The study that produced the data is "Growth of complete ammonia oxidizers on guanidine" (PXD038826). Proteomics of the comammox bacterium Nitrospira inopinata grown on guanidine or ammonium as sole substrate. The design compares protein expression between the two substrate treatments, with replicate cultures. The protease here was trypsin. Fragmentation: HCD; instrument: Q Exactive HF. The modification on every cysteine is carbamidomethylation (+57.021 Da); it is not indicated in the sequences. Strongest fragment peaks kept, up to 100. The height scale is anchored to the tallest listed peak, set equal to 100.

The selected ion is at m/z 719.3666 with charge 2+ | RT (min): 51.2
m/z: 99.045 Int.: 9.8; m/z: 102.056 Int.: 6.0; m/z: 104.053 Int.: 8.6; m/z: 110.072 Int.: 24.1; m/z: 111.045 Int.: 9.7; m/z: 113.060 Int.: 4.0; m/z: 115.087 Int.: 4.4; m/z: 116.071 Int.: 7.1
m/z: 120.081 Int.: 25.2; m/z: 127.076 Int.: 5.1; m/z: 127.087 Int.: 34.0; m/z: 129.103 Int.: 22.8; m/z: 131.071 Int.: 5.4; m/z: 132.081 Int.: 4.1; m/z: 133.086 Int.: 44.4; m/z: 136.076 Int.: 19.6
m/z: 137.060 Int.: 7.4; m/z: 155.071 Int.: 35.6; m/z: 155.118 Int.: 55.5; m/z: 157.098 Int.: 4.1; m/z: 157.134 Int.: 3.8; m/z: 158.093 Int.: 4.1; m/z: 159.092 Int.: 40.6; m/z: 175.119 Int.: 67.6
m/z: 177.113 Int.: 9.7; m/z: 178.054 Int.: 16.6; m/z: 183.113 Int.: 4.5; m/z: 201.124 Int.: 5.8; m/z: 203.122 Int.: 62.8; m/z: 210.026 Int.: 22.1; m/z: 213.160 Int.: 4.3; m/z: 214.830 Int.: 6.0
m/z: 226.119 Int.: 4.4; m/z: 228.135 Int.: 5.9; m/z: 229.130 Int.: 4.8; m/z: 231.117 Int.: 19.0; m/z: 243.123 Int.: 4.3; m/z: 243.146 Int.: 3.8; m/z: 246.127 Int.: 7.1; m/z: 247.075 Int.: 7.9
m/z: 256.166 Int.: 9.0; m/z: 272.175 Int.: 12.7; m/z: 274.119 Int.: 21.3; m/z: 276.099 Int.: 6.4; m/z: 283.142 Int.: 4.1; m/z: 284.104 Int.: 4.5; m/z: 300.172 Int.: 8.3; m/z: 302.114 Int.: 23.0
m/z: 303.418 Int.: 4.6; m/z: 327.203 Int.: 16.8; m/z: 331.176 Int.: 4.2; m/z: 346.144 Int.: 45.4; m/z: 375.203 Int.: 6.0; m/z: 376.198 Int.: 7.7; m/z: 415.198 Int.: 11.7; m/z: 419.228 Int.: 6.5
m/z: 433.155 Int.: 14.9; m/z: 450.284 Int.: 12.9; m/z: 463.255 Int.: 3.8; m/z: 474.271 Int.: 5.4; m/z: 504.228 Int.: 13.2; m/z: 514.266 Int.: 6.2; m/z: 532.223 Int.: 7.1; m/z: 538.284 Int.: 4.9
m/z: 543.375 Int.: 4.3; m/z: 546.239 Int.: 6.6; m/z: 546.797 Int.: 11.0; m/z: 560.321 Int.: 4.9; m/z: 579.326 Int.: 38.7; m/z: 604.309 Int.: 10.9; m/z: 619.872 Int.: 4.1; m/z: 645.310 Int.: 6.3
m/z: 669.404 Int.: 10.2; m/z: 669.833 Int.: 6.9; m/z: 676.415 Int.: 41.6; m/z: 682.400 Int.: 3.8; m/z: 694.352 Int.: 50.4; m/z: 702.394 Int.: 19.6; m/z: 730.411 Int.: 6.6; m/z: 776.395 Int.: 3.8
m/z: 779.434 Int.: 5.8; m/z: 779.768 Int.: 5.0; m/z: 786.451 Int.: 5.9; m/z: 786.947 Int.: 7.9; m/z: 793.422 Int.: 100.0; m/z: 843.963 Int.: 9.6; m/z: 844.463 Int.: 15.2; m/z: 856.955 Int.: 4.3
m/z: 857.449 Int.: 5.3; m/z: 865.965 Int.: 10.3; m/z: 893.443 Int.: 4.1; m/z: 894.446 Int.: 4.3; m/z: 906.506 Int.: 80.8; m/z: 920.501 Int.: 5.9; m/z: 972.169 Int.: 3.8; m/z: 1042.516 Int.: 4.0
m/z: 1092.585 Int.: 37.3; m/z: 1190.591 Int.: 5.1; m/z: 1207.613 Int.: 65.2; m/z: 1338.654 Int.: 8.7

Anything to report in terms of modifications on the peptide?
None.

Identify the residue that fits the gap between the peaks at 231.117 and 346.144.
Gap of 115.027 observed, consistent with residue mass 115.027 for aspartate (D).

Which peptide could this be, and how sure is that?
VMDWLVDEFKR, 99%

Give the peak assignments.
[(102.056, "E immonium"), (104.053, "M immonium"), (120.081, "F immonium"), (158.093, "y1-NH3"), (159.092, "W immonium"), (175.119, "y1"), (203.122, "a2"), (213.160, "int LV"), (231.117, "b2"), (247.075, "int MD"), (272.175, "int WL-CO"), (274.119, "int DW-CO"), (300.172, "int WL"), (302.114, "int DW"), (346.144, "b3"), (415.198, "int DWL"), (433.155, "int MDW"), (450.284, "y3"), (504.228, "a4"), (514.266, "int DWLV"), (532.223, "b4"), (538.284, "y8-NH3++"), (546.239, "int MDWL"), (546.797, "y8++"), (579.326, "y4"), (604.309, "y9++"), (645.310, "b5"), (669.833, "y10++"), (694.352, "y5"), (776.395, "y6-NH3"), (793.422, "y6"), (906.506, "y7"), (1092.585, "y8"), (1190.591, "y9-NH3"), (1207.613, "y9"), (1338.654, "y10")]

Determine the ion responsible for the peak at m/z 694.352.
mz=694.352; ion=y5; description=the last 5 residues (DEFKR), charge 1+

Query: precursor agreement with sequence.
The calculated value is m/z 719.3634, and the resulting error is +4.5 ppm.

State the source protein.
Chaperone protein DnaK (dnaK, A0A0S4KWA8), residues 231 to 241.

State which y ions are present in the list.
y1, y3, y4, y5, y6, y7, y8, y9 and y10.